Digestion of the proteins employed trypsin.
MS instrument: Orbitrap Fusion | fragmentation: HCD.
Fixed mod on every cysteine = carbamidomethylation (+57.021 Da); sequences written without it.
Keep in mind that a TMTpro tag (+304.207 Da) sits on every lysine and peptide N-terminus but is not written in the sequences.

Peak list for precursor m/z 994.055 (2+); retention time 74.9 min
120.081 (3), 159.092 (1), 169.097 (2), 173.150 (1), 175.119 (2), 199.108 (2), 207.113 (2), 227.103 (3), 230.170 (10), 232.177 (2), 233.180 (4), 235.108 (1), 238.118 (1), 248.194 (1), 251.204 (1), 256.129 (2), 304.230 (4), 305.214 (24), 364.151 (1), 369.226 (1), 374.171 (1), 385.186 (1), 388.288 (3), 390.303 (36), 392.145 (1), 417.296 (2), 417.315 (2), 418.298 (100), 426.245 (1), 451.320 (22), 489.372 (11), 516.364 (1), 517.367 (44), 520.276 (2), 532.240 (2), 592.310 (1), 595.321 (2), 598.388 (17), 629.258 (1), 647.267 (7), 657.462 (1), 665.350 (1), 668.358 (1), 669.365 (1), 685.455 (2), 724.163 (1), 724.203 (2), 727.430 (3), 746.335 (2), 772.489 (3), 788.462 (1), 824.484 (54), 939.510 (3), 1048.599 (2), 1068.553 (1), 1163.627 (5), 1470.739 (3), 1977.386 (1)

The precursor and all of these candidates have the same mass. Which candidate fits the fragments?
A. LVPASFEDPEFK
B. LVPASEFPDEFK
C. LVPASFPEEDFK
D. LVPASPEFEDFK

A, sequence LVPASFEDPEFK.

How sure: very high
Assigned peaks: 418.30 -> b1; 824.48 -> y4; 517.37 -> b2; 390.30 -> a1; 305.21 -> whole tag; 451.32 -> y1; 598.39 -> y2; 489.37 -> a2; 647.27 -> PASFED internal; 1163.63 -> b8; 727.43 -> y3; 227.10 -> PE internal; 120.08 -> imm(F); 1470.74 -> y10; 939.51 -> y5; 772.49 -> b5; 256.13 -> PAS internal; 169.10 -> PA internal; 207.11 -> SF-28 internal; 532.24 -> PASFE internal; 685.46 -> b4; 199.11 -> PE-28 internal; 1048.60 -> b7; 235.11 -> SF internal; 374.17 -> PEF internal; 657.46 -> a4; 238.12 -> PAS-18 internal; 1068.55 -> y6; 364.15 -> SFE internal; 392.15 -> FED internal